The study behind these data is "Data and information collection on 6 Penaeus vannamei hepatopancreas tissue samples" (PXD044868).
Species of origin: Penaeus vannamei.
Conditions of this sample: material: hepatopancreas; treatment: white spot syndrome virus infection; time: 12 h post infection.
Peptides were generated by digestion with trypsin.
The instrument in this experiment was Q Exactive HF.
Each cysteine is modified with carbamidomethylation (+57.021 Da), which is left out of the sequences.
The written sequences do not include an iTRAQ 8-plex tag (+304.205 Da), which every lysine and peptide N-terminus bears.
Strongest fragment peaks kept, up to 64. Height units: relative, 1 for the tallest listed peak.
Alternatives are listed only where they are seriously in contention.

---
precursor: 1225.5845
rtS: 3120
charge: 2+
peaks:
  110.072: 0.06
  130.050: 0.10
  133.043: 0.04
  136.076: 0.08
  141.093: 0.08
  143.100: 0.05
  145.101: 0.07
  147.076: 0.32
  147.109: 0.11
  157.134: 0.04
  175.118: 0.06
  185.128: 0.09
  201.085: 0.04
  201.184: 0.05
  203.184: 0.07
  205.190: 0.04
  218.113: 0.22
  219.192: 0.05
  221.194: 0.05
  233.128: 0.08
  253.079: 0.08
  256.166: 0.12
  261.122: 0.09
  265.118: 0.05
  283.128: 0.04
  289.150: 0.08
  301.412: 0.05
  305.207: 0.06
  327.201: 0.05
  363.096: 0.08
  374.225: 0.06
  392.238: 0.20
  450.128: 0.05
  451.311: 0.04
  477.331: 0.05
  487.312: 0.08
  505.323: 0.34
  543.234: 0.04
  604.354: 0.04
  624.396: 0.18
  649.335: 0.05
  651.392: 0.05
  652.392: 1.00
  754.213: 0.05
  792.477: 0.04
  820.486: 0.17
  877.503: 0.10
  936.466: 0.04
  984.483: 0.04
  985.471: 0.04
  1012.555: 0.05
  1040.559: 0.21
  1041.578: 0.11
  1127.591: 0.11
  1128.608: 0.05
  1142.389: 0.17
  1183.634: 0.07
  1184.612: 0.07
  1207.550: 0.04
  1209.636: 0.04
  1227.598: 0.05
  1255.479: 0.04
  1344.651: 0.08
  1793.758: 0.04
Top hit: SLFPAGYSGCSCSDLAAIAAQ
Probability: 0.99
Runners-up: none
Mods: only the fixed ones
Calculated mass: 2449.1561 Da
Error: -0.7 ppm
Share of listed intensity explained: 62%
Bond coverage: 13 of 20
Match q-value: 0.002
Protein's organism: Penaeus vannamei
Observed mass: 2449.154 Da
Specificity: one end was not made by the enzyme
Assignments: 652.392 = b3; 505.323 = b2; 147.076 = y1; 218.113 = y2; 1040.559 = b7; 392.238 = b1; 624.396 = a3; 820.486 = b5; 1127.591 = b8; 877.503 = b6; 130.050 = y1-NH3; 185.128 = internal LA; 289.150 = y3; 1344.651 = b10; 487.312 = b2-H2O; 136.076 = imm. Y; 363.096 = internal CSD; 1184.612 = b9; 327.201 = internal AAIA; 477.331 = a2; 450.128 = internal SCSD; 157.134 = internal LA-CO; 201.085 = y2-NH3; 133.043 = imm. C(cam); 1793.758 = b14